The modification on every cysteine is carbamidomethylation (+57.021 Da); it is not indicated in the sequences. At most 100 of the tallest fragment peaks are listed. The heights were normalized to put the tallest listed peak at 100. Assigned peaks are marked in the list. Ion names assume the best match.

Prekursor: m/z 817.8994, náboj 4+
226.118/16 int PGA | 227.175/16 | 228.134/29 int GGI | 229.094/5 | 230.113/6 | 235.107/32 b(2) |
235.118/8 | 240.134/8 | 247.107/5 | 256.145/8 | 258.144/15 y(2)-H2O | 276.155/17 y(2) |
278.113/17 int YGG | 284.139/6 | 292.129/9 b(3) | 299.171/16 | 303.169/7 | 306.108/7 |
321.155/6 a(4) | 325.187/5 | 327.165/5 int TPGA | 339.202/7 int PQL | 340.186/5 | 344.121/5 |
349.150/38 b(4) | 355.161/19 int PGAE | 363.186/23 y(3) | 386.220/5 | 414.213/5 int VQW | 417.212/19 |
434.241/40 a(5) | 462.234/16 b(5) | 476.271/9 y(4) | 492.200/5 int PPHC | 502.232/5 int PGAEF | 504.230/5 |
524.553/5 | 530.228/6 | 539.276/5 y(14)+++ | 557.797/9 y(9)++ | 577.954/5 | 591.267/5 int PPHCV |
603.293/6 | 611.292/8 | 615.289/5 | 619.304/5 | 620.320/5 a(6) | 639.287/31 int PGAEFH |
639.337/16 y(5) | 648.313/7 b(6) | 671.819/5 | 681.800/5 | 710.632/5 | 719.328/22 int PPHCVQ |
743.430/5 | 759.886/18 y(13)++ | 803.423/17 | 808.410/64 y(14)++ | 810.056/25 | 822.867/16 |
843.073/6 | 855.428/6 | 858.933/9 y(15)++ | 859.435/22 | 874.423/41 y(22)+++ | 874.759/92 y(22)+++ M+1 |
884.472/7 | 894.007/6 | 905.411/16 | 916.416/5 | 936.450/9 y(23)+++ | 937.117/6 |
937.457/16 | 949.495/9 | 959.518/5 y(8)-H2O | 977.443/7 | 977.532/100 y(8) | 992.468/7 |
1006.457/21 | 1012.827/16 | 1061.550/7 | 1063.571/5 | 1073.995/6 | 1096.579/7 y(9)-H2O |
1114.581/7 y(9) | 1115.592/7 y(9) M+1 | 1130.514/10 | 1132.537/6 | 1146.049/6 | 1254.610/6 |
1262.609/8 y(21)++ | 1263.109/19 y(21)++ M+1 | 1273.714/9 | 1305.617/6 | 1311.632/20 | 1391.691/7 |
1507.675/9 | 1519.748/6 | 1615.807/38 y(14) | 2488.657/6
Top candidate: AYGGIWPPHCVQWTPGAEFHPQLYLSEK, 0.99
Modified residues: only the fixed ones
Theoretical neutral mass: 3267.5600 Da
Backbone bonds with an ion: 15 of 27
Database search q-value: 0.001
Protein match: nicotinamidase (pncA, B5Y7K7)
Protein positions: 67-94
Protein's organism: Coprothermobacter proteolyticus
Neutral mass: 3267.568 Da

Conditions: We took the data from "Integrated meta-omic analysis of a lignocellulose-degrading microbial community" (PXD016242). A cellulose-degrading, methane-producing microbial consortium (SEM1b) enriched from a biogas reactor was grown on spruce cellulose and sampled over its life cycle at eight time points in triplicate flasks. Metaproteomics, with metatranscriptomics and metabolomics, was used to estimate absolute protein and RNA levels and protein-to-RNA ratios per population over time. Cleaved with trypsin. The instrument was Q Exactive, and the fragmentation method was HCD.